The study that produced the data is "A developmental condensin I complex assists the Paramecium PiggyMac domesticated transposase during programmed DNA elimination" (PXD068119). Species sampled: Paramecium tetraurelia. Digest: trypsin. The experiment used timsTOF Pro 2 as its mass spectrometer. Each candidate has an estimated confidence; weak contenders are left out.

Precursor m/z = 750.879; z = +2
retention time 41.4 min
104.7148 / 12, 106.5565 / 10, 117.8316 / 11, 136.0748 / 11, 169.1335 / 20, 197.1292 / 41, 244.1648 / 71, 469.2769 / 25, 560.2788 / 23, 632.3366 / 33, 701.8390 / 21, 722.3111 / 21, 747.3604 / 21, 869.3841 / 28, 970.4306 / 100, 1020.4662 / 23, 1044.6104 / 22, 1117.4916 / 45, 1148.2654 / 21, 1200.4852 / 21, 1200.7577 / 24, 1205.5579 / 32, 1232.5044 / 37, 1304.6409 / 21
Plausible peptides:
* VPVGQC[Carbamidomethyl]IDYPQPK (confident)
Chemical formula: C67H105N17O20S
Theoretical neutral mass: 1499.7443 Da
Matched intensity: 43%
Bonds covered: 7 of 12
From protein: Poly [ADP-ribose] polymerase (GSPATT00033484001, A0BYL4)
Protein positions: 2482-2494
Taxon: Paramecium tetraurelia
Measured neutral mass: 1499.743 Da
Interpreted peaks: 136.07 -> Imm-Y; 169.13 -> a2+; 197.13 -> b2+; 244.16 -> y2+; 469.28 -> y4+; 632.34 -> y5+; 747.36 -> y6+; 1020.47 -> y8+; 1205.56 -> y10+; 1304.64 -> y11+